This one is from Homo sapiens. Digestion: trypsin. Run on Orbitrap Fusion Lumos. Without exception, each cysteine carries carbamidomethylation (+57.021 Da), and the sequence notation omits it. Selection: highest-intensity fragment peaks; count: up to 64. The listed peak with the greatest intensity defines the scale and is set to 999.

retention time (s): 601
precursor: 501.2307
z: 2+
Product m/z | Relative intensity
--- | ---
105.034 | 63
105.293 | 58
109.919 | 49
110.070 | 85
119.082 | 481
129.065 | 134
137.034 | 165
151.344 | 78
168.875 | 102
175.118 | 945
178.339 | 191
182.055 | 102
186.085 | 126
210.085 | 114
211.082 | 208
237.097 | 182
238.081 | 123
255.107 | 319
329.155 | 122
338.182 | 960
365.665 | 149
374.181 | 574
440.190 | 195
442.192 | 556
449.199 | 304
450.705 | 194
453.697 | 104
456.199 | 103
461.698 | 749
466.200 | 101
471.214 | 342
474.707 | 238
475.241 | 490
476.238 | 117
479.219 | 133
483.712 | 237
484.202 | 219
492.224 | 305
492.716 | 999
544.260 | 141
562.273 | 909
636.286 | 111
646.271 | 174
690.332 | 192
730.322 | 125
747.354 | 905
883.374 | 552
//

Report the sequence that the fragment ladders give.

In neutral form, the 2+ precursor at m/z 501.2307 has a mass of 1000.447 Da.

With water plus a proton (19.018) as the starting point, the y ladder from the C-terminus reads:
y1 175.118: +156.100 = R
y2 338.182: +163.064 = Y
y3 475.241: +137.059 = H
y4 562.273: +87.032 = S
y5 690.332: +128.059 = Q
y6 747.354: +57.022 = G
Last y ion to MH+: 254.10 = a gap that this step does not resolve

Starting from a proton (1.007), the b series reads from the N-terminus:
b(n) 255.107: +254.100 = a gap that this step does not resolve
b(n) 440.190: +185.083 = possibly A + N, or G + Q (order not shown)

So far the sequence reads [254.100 Da]GQSHYR, with masses in place of the unread parts.

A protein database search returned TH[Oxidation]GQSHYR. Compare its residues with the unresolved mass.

TH[Oxidation] weighs 254.102, for the gap of 254.100.
Total: 1000.447 Da calculated, 1000.447 Da from the precursor.

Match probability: 90%
Matched peaks: precursor-NH3^2+ at 492.716 | y2 at 338.182 | y1 at 175.118 | y4 at 562.273 | y6 at 747.354 | y6^2+ at 374.181 | y7-NH3^2+ at 442.192 | y7-NH3 at 883.374 | y3 at 475.241 | b2 at 255.107 | precursor-H2O^2+ at 492.224 | H[Oxidation]G internal at 211.082 | b4 at 440.190 | y7^2+ at 450.705 | y5 at 690.332 | b2-H2O at 237.097 | b6-H2O at 646.271 | y6-NH3^2+ at 365.665 | y4-H2O at 544.260 | GQ internal at 186.085 | y6-NH3 at 730.322 | imm(H) at 110.070